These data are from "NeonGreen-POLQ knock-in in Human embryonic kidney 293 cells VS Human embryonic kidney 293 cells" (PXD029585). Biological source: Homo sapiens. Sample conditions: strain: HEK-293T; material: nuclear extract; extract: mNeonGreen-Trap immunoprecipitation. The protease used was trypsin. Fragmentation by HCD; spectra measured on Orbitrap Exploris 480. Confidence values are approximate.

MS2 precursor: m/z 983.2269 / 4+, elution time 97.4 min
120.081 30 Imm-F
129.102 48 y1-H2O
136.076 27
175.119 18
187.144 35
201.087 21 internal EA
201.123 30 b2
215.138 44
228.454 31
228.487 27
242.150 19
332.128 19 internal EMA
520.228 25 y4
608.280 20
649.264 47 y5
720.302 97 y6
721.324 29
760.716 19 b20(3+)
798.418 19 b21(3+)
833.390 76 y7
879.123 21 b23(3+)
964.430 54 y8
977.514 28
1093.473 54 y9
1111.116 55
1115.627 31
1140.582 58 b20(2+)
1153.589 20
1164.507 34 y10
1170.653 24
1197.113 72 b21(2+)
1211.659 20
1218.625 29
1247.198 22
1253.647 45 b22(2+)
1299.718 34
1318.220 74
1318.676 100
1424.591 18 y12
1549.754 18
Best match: VTESIEDIKEKLPTHPFEADLLEMAEMIAEDEEK
How sure: high
Mods: none; Matched intensity: 53%; Taxon: Homo sapiens; Order not shown by the fragments: V1-T2, E3-D20, D31-K34